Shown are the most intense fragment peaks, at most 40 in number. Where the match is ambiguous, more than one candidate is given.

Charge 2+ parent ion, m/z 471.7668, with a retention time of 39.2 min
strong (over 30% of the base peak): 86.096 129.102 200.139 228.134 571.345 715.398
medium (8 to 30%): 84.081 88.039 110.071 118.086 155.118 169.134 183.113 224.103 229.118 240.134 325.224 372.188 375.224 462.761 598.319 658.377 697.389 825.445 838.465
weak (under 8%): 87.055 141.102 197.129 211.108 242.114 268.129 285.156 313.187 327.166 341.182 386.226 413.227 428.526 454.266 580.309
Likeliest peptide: NLGSPVKEV, almost certain, 99%
Molecular formula: C41H71N11O14
Precursor mass error: +0.9 ppm
Source protein: HEAT repeat-containing protein 1 (HEATR1, Q9H583)
Residues: 926-934
Stretches of unproven order: N1-L2, P5-V6, K7-E8
Fragment ions:
84.081,imm K-NH3
86.096,imm L/I
87.055,a1
118.086,y1
169.134,internal PV-CO
197.129,internal PV
200.139,a2
211.108,b2-NH3
224.103,internal GSP-H2O
228.134,b2
229.118,y2-H2O
242.114,internal GSP
268.129,b3-NH3
285.156,b3
325.224,internal PVK
341.182,internal GSPV
372.188,b4
375.224,y3
413.227,b8^2
454.266,internal PVKE
462.761,p-H2O^2
571.345,y5
658.377,y6
697.389,y7-H2O
715.398,y7
825.445,b8

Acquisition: The sample under study is from Homo sapiens. Sample details: run type: fraction series; strain: SK-N-MC expressing HLA-A*02:01; material: cells; health: Ewing sarcoma; treatment: interferon gamma; dose: 100 IU/mL; time: 24 h; extract: HLA class I peptides (bb7.2 immunoprecipitation); fraction: 4. The experiment did not involve protease digestion of the sample. Note that the data were acquired on Orbitrap Fusion with HCD fragmentation.